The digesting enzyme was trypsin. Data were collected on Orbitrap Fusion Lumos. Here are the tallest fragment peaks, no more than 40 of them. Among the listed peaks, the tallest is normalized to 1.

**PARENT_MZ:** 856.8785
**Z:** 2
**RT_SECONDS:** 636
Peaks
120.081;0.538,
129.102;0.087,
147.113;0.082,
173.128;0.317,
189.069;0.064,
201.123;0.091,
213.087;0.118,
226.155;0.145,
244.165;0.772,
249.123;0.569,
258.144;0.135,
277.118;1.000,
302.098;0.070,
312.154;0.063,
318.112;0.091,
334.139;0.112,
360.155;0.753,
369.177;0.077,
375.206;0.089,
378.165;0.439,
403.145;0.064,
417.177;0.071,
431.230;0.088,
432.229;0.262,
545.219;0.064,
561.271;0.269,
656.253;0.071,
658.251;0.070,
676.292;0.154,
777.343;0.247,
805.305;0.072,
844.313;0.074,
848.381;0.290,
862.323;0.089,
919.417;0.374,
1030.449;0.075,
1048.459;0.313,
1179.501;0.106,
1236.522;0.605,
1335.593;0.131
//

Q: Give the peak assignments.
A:
- 120.081: imm F
- 129.102: y(1)-H2O
- 147.113: y(1)
- 173.128: int. TV-CO
- 189.069: int. GM
- 201.123: int. TV
- 226.155: y(2)-H2O
- 244.165: y(2)
- 249.123: a(2)
- 258.144: int. TVG
- 277.118: b(2)
- 302.098: int. DEG
- 318.112: int. GME
- 360.155: b(3)-H2O
- 375.206: y(3)
- 378.165: b(3)
- 403.145: int. TDEG
- 417.177: int. VGME
- 432.229: y(4)
- 561.271: y(5)
- 676.292: y(6)
- 777.343: y(7)
- 848.381: y(8)
- 919.417: y(9)
- 1030.449: y(10)-H2O
- 1048.459: y(10)
- 1179.501: y(11)
- 1236.522: y(12)
- 1335.593: y(13)

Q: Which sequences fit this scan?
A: FETVGMEAATDEGMPK (99%)

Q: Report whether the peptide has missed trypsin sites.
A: The peptide contains none.

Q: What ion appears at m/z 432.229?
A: That's y(4) at m/z 432.229, in other words the last 4 residues (GMPK), charge 1+.